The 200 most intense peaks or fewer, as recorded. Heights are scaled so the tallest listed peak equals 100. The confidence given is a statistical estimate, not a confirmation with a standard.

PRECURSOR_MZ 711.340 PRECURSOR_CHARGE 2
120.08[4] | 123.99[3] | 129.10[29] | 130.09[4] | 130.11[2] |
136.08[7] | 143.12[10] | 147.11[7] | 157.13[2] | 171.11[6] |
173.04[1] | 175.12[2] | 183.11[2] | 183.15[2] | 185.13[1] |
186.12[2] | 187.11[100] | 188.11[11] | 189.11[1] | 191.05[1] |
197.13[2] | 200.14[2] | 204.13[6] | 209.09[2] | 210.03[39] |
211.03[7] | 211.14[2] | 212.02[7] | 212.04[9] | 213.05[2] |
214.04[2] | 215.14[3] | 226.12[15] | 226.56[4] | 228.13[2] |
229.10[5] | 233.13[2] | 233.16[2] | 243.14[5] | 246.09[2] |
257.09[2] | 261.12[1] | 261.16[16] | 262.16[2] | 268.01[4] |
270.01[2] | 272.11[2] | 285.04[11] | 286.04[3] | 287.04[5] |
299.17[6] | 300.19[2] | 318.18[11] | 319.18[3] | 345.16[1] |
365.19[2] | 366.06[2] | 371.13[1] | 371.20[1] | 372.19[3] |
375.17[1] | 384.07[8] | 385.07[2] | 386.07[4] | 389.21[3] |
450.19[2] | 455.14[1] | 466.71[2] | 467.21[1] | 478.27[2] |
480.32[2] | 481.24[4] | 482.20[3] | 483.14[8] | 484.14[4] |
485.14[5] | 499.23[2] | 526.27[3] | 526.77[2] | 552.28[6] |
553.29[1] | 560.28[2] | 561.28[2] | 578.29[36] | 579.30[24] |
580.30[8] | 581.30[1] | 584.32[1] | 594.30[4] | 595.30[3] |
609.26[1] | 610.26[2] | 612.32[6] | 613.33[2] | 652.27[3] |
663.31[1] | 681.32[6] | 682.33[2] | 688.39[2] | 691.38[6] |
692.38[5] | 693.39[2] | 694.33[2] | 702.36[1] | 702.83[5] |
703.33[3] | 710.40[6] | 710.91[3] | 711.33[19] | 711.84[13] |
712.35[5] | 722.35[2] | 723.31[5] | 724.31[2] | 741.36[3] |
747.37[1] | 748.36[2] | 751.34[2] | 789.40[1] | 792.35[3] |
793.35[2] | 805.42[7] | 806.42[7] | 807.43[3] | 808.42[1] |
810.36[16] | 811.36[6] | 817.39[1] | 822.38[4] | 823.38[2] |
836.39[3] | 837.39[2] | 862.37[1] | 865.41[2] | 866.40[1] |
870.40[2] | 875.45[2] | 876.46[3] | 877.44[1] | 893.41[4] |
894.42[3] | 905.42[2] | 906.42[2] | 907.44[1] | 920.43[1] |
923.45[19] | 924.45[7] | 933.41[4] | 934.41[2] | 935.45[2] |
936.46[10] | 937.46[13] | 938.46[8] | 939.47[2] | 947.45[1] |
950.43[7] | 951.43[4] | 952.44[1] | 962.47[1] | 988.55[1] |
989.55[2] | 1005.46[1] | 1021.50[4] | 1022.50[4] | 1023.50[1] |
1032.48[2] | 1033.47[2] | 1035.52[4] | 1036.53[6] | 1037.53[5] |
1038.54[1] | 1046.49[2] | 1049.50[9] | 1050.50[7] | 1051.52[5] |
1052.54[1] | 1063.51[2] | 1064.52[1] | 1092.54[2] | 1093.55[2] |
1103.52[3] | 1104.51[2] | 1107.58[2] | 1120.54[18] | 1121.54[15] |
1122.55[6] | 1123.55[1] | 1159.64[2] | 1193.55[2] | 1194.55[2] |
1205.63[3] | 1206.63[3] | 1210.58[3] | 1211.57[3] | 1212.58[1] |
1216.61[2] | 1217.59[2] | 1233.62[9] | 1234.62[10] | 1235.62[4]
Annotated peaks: 129.10 y1-H2O; 130.09 y1-NH3; 130.11 y1-H2O+i; 136.08 imm. Y; 147.11 y1; 186.12 y2-H2O; 187.11 y2-NH3; 188.11 y2-NH3+i; 189.11 y2-NH3+2i; 204.13 y2; 229.10 a2; 243.14 y3-H2O; 257.09 b2; 261.16 y3; 262.16 y3+i; 371.13 b3; 371.20 y4-H2O; 372.19 y4-NH3; 389.21 y4; 499.23 b4; 526.27 y9^2; 526.77 y9^2+i; 552.28 y5; 584.32 a5; 594.30 b5-H2O; 612.32 b5; 663.31 y6-H2O; 681.32 y6; 682.33 y6+i; 702.83 prec-NH3^2; 703.33 prec-NH3^2+i; 741.36 b6; 792.35 y7-H2O; 810.36 y7; 811.36 y7+i; 870.40 b7; 906.42 y8-NH3; 923.45 y8; 924.45 y8+i; 1033.47 b8
Best candidate: C[Pyro-carbamidomethyl]INKLEEYQGGK [70%]

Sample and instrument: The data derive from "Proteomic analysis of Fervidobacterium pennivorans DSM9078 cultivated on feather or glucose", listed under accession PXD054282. The sample was taken from Fervidobacterium pennivorans DSM 9078. Protease for the digest: trypsin. The spectra were recorded on Orbitrap Exploris 480.